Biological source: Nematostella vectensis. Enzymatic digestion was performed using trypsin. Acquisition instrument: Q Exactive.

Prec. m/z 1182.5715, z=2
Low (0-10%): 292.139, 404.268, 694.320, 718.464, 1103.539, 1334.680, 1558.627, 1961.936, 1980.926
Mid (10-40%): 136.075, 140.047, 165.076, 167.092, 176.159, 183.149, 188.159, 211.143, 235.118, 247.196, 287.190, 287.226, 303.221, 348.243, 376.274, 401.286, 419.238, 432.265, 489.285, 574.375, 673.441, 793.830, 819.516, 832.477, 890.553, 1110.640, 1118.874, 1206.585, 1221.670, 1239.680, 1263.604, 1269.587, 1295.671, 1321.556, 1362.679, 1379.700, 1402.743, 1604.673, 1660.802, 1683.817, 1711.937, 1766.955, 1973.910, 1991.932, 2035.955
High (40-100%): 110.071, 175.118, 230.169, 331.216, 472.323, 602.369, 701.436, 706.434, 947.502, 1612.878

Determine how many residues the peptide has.
Its length is 21 residues.

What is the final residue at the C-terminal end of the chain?
Glycine, symbol G.

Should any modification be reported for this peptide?
Yes. Mods: a TMT 6/10/11-plex tag on the N-terminus.

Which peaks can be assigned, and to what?
331.216 is b1 | 432.265 is b2 | 489.285 is b3 | 602.369 is b4 | 701.436 is b5 | 832.477 is b6 | 947.502 is b7 | 1206.585 is b10 | 1263.604 is b11 | 1362.679 is b12 | 303.221 is a1 | 404.268 is a2 | 574.375 is a4 | 673.441 is a5 | 1334.680 is a12 | 110.071 is imm(H) | 136.075 is imm(Y) | 230.169 is cleaved tag

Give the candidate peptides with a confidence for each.
[TMT6plex]-TTGIVMDSGDGVSHTVPIYEG [fairly high]

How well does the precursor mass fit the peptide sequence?
From the calculated m/z, 1182.5832, an error of -9.9 ppm follows.